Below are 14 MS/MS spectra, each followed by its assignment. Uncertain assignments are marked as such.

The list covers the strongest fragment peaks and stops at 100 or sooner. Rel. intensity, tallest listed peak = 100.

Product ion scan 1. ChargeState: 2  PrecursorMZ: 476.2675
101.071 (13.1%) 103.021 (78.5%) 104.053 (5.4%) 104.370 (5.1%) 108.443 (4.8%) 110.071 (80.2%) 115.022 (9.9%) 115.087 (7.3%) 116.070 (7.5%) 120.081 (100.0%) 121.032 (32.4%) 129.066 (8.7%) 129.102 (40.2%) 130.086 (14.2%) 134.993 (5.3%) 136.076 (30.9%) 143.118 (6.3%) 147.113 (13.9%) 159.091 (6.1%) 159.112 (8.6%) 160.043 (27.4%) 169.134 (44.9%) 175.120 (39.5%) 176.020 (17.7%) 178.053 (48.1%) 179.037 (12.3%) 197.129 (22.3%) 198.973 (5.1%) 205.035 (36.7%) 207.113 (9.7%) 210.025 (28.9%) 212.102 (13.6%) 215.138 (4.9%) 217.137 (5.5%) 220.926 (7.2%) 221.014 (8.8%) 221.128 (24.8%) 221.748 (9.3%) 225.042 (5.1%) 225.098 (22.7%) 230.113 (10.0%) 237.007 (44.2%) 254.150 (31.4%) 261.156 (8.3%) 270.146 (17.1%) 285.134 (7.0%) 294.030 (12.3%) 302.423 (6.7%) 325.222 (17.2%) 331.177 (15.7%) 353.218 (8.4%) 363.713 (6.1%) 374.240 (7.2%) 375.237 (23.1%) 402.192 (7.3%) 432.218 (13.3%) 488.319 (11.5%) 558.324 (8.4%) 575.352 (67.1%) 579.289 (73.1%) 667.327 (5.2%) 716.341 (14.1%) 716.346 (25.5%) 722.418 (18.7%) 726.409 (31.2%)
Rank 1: GATFSIVTR [99%]
Bonds covered: 6 of 8; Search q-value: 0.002; Observed mass: 950.520 Da
Interpreted peaks: 101.071 (a2), 120.081 (Imm-F), 129.066 (b2), 175.120 (y1), 212.102 (b3-H2O), 230.113 (b3), 375.237 (y3), 488.319 (y4), 558.324 (y5-NH3), 575.352 (y5), 722.418 (y6)

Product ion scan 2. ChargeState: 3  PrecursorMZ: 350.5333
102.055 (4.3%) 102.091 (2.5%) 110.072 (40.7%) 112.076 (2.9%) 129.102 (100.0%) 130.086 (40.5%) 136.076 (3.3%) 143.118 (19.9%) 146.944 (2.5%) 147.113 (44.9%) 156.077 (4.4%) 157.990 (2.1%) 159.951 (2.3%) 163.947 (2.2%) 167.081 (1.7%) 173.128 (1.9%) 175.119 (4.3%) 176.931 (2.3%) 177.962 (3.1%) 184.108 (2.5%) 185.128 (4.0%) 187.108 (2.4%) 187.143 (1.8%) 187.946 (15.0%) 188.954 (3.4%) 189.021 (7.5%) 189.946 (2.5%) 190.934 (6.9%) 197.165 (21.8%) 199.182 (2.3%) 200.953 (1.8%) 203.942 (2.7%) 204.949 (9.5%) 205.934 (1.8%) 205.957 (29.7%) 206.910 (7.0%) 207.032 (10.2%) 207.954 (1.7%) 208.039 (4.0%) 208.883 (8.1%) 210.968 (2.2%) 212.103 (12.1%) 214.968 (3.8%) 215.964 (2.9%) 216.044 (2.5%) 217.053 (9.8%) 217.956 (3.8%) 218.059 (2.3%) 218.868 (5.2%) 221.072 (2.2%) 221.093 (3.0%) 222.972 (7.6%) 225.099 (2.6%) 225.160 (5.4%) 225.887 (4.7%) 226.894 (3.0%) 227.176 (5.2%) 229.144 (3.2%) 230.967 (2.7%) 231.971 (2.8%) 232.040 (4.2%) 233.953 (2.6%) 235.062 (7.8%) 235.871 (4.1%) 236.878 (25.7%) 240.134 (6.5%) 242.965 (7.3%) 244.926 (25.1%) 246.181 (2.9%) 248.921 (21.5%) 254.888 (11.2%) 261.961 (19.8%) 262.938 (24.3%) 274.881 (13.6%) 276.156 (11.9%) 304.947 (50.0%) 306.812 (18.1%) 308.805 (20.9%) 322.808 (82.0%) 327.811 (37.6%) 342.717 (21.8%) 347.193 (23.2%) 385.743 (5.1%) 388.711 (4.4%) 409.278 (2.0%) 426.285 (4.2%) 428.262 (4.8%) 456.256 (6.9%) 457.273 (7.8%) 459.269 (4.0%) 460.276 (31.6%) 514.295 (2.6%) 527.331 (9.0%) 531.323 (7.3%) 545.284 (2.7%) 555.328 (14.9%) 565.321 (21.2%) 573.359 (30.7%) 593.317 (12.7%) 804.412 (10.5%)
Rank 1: LRGEHPNVK [85%]
Bonds covered: 4 of 8; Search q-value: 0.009; Observed mass: 1048.578 Da
Interpreted peaks: 102.055 (Imm-E), 110.072 (Imm-H), 129.102 (y1-H2O), 130.086 (y1-NH3), 147.113 (y1), 229.144 (y4(2+)), 246.181 (y2), 428.262 (a4), 456.256 (b4), 457.273 (y4), 565.321 (a5), 593.317 (b5), 804.412 (b7)

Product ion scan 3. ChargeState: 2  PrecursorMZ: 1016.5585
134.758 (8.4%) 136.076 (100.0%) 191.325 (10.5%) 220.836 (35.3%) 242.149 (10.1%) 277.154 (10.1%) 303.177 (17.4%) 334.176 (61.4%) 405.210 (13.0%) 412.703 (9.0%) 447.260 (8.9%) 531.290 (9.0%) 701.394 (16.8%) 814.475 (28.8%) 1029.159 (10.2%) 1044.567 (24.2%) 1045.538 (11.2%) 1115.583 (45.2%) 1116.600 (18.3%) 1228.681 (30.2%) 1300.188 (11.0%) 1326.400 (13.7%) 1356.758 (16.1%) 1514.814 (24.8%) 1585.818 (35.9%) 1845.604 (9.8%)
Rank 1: GLYLAGTQLATELGLVEGAR [99%]
Bonds covered: 10 of 19; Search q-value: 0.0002; Observed mass: 2031.102 Da
Interpreted peaks: 136.076 (Imm-Y), 242.149 (internal QL), 277.154 (internal LY), 303.177 (y3), 334.176 (b3), 405.210 (internal YLAG), 447.260 (b4), 531.290 (y5), 701.394 (y7), 814.475 (y8), 1044.567 (y10), 1228.681 (y12), 1356.758 (y13), 1514.814 (y15)

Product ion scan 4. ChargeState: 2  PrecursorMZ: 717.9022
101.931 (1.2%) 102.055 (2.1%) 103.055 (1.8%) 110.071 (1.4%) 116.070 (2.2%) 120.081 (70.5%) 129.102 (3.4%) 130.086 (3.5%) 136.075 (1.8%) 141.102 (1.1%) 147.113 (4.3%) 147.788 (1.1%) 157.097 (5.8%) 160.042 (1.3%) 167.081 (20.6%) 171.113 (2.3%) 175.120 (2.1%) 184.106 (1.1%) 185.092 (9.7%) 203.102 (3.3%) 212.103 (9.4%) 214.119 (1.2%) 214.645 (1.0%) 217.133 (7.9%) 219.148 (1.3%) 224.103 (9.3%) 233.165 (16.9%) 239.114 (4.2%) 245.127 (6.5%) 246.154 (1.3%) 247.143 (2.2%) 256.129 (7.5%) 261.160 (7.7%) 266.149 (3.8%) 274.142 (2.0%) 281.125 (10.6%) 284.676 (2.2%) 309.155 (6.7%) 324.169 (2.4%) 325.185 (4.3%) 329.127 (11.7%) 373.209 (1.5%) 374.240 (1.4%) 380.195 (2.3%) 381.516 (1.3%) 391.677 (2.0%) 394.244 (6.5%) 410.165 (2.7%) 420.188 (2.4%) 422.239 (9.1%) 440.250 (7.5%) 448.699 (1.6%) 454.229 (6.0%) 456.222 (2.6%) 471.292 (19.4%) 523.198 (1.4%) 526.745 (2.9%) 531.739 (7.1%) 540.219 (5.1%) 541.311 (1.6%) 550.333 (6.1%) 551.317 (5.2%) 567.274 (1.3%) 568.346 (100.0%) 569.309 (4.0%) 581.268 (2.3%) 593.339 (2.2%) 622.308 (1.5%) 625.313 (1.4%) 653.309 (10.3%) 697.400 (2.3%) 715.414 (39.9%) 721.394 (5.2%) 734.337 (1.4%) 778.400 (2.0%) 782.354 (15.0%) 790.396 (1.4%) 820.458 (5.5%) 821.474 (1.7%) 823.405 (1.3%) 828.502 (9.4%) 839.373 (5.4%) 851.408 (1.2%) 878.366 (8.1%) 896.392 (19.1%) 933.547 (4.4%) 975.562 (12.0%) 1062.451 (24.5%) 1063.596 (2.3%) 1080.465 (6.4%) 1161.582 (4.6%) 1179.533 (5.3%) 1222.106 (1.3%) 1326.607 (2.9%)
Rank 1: TTAVELVQAYLAR [90%]
Bonds covered: 9 of 12; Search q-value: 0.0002; Observed mass: 1433.790 Da
Interpreted peaks: 102.055 (Imm-E), 136.075 (Imm-Y), 175.120 (y1), 185.092 (b2-H2O), 203.102 (b2), 246.154 (y2), 256.129 (b3-H2O), 274.142 (b3), 373.209 (b4), 593.339 (y5), 721.394 (y6), 820.458 (y7), 933.547 (y8)

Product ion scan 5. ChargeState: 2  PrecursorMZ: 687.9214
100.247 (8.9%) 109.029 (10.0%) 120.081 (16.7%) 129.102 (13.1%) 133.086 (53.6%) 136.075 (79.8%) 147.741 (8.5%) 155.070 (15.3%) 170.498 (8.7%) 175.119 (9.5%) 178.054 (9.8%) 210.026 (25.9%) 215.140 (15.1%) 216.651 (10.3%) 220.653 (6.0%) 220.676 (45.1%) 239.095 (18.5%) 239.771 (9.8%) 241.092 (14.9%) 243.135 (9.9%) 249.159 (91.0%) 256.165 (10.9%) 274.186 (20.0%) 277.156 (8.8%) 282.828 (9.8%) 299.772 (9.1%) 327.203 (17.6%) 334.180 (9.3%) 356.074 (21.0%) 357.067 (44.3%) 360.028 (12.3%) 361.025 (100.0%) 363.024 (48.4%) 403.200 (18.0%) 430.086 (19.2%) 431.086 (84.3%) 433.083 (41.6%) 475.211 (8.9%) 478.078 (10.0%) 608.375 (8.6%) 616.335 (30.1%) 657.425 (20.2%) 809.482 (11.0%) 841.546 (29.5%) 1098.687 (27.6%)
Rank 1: LYGSLALAALALAK [90%]
Bonds covered: 4 of 13; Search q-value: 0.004; Observed mass: 1373.828 Da
Interpreted peaks: 129.102 (y1-H2O), 136.075 (Imm-Y), 249.159 (a2), 256.165 (internal ALA), 277.156 (b2), 327.203 (internal ALAA), 334.180 (b3), 403.200 (b4-H2O), 657.425 (y7), 841.546 (y9), 1098.687 (y12)

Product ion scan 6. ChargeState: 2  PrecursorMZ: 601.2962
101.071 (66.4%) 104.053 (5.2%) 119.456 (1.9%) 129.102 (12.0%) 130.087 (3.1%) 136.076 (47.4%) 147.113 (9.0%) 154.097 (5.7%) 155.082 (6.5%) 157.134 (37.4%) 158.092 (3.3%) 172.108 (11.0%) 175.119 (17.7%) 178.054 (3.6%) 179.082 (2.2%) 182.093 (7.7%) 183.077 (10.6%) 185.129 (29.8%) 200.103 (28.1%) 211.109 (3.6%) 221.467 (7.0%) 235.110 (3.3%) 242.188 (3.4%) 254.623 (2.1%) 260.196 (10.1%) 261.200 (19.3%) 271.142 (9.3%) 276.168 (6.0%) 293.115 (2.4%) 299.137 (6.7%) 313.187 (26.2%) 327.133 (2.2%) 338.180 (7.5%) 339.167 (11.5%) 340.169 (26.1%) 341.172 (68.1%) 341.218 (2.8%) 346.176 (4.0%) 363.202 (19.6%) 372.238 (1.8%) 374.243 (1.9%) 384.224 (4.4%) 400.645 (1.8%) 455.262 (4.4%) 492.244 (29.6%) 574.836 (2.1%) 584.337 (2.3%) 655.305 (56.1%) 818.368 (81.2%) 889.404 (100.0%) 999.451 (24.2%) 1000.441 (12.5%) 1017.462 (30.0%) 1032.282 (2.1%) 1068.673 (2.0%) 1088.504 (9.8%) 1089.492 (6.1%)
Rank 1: LAQAYYESTR [99%]
Bonds covered: 9 of 9; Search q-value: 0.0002; Protein's organism: Homo sapiens; Observed mass: 1200.578 Da
Interpreted peaks: 101.071 (Imm-Q), 136.076 (Imm-Y), 157.134 (a2), 158.092 (y1-NH3), 172.108 (internal AQ-CO), 175.119 (y1), 185.129 (b2), 200.103 (internal AQ), 235.110 (internal AY), 271.142 (internal AQA), 276.168 (y2), 293.115 (internal YE), 299.137 (internal YY-CO), 313.187 (b3), 327.133 (internal YY), 346.176 (y3-NH3), 363.202 (y3), 384.224 (b4), 492.244 (y4), 655.305 (y5), 818.368 (y6), 889.404 (y7), 999.451 (y8-H2O), 1000.441 (y8-NH3), 1017.462 (y8), 1088.504 (y9)

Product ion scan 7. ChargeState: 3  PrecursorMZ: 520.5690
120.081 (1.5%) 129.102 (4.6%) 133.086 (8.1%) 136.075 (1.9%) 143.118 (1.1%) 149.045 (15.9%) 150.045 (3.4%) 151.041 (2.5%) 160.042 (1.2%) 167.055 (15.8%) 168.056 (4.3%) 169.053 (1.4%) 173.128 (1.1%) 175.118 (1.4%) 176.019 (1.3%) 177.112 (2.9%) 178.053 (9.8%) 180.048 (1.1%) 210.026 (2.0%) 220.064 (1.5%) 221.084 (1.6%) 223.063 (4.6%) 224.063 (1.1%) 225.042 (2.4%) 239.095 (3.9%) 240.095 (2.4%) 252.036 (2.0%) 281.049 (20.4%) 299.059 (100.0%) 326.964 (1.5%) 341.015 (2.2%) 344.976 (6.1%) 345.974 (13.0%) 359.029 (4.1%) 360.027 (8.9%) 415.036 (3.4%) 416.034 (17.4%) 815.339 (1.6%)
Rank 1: AGDTVAVMDWDSHR [60%]
Observed mass: 1558.685 Da
Interpreted peaks: 175.118 (y1), 815.339 (y6)

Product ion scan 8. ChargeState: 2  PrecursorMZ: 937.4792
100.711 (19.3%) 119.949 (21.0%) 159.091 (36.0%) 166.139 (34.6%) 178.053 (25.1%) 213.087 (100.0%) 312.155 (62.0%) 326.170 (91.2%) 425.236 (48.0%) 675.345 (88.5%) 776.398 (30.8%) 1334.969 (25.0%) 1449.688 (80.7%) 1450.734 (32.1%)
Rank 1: IPDVPGFSWVTPC[+57.0215]ISAK [90%]
Bonds covered: 4 of 16; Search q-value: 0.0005; Protein's organism: Homo sapiens; Observed mass: 1872.944 Da
Interpreted peaks: 159.091 (Imm-W), 213.087 (internal PD), 312.155 (internal PDV), 326.170 (b3), 425.236 (b4), 675.345 (y6), 776.398 (y7)

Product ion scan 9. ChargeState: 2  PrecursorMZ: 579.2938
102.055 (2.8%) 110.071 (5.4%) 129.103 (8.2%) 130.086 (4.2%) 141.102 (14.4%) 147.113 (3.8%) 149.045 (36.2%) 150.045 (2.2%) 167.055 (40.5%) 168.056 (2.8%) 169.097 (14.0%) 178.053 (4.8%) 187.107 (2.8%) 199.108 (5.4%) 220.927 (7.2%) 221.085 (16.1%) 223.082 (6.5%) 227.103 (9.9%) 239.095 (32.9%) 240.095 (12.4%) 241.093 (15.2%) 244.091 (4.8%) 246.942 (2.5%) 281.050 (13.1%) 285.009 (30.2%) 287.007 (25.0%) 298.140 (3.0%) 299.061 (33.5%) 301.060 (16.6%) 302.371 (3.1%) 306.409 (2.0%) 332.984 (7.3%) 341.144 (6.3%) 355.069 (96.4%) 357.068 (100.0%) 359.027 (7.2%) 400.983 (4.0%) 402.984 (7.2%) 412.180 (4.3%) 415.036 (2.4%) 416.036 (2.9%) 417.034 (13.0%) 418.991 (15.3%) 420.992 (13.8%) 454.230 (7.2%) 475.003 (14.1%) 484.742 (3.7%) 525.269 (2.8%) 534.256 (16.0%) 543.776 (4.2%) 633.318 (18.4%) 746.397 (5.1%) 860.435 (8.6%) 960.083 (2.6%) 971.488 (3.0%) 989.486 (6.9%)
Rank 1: APENIVSGNEK [90%]
Bonds covered: 7 of 10; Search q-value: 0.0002; Observed mass: 1156.573 Da
Interpreted peaks: 102.055 (Imm-E), 129.103 (y1-H2O), 130.086 (y1-NH3), 141.102 (a2), 147.113 (y1), 169.097 (b2), 298.140 (b3), 412.180 (b4), 525.269 (b5), 534.256 (y5), 543.776 (y10(2+)), 633.318 (y6), 746.397 (y7), 860.435 (y8), 971.488 (y9-H2O), 989.486 (y9)

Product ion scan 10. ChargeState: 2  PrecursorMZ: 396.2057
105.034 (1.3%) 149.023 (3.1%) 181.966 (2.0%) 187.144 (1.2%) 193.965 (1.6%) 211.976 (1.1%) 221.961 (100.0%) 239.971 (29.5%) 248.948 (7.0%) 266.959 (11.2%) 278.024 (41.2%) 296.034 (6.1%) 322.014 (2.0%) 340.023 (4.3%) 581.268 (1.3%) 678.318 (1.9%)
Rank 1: IPGYEGR [90%]
Bonds covered: 2 of 6; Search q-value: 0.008; Observed mass: 790.397 Da
Interpreted peaks: 581.268 (y5), 678.318 (y6)

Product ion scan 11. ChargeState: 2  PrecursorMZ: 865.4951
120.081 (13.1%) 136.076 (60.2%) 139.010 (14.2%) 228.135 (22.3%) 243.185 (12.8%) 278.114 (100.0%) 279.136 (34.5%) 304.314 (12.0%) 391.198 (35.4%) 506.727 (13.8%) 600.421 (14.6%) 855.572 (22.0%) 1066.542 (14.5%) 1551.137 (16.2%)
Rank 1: YNLADLNAALALVQLK [60%]
Observed mass: 1728.976 Da
Interpreted peaks: 136.076 (Imm-Y), 228.135 (internal NL), 278.114 (b2), 391.198 (b3), 855.572 (y8)

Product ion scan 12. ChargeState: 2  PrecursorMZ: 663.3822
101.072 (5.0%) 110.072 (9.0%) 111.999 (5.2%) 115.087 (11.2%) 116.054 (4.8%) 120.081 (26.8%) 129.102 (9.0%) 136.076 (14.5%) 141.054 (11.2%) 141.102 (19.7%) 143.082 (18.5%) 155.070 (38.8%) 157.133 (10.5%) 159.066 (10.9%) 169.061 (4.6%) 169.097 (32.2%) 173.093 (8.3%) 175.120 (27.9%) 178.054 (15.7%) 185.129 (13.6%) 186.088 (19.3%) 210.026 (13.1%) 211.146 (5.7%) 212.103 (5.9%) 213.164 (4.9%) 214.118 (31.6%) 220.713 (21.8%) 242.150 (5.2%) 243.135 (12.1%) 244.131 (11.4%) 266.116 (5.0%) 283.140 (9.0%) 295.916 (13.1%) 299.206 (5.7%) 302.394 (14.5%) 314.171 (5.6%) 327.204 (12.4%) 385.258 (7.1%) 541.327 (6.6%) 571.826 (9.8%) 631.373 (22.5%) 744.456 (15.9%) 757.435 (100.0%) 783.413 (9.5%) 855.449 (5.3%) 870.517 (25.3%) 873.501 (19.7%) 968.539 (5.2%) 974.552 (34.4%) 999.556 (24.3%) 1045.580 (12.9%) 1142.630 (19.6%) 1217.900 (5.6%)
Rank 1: AAALELPFQPLR [99%]
Bonds covered: 7 of 11; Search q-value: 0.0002; Observed mass: 1324.750 Da
Interpreted peaks: 101.072 (Imm-Q), 115.087 (a2), 120.081 (Imm-F), 143.082 (b2), 175.120 (y1), 214.118 (b3), 299.206 (a4), 314.171 (internal ALE), 327.204 (b4), 385.258 (y3), 757.435 (y6), 870.517 (y7), 999.556 (y8)

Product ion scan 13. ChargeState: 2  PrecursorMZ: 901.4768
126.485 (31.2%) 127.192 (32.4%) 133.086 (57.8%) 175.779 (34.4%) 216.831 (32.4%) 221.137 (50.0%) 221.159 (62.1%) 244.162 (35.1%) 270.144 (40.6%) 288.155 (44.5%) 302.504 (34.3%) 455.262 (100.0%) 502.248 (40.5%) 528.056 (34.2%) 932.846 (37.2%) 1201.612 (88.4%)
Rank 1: SSIVDVPLLEMYPNPK [90%]
Bonds covered: 5 of 15; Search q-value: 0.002; Observed mass: 1800.939 Da
Interpreted peaks: 244.162 (y2), 270.144 (b3-H2O), 288.155 (b3), 455.262 (y4), 502.248 (b5), 1201.612 (y10)

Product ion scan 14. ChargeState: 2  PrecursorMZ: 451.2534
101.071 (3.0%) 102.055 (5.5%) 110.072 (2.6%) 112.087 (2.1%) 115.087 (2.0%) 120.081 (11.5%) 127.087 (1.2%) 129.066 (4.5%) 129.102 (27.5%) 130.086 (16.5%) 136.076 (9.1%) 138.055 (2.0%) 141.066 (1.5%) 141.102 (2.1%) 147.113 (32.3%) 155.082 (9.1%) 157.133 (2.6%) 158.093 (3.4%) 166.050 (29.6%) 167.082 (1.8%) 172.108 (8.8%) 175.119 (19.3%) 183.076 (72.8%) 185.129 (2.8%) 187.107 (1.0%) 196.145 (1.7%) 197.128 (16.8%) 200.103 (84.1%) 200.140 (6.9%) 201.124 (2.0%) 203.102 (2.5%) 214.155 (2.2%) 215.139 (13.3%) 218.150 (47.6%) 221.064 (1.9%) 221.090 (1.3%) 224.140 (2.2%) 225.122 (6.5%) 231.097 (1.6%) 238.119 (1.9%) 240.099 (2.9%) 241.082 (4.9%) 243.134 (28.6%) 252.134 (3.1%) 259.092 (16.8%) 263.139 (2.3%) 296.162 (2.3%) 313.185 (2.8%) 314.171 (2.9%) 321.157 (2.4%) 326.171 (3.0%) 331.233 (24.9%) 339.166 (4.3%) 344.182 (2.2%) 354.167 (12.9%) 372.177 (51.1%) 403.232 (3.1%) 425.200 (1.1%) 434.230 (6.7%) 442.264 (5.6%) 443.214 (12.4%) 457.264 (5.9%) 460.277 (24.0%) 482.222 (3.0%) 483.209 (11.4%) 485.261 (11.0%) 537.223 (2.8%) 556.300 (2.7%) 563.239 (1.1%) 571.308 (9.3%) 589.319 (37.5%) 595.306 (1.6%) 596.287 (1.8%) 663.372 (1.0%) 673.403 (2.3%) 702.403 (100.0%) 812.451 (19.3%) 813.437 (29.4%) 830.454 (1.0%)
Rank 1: AQLEEIAK [99%]
Bonds covered: 7 of 7; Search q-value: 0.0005; Observed mass: 900.492 Da
Interpreted peaks: 101.071 (Imm-Q), 102.055 (Imm-E), 129.102 (y1-H2O), 130.086 (y1-NH3), 147.113 (y1), 157.133 (internal IA-CO), 172.108 (a2), 183.076 (b2-NH3), 185.129 (internal IA), 200.103 (b2), 200.140 (y2-H2O), 201.124 (y2-NH3), 215.139 (internal LE-CO), 218.150 (y2), 225.122 (internal LE-H2O), 231.097 (internal EE-CO), 241.082 (internal EE-H2O), 243.134 (internal LE), 259.092 (internal EE), 296.162 (b3-NH3), 313.185 (b3), 314.171 (internal EIA), 331.233 (y3), 354.167 (internal LEE-H2O), 372.177 (internal LEE), 425.200 (b4-NH3), 442.264 (y4-H2O), 443.214 (internal EEIA), 460.277 (y4), 485.261 (internal LEEI), 571.308 (y5-H2O), 589.319 (y5), 702.403 (y6), 812.451 (y7-H2O), 813.437 (y7-NH3), 830.454 (y7)

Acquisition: The protease here was trypsin. Which instrument? Orbitrap Fusion. The peak lists were processed by MaxQuant, which moves fragments of known charge to their 1+ m/z.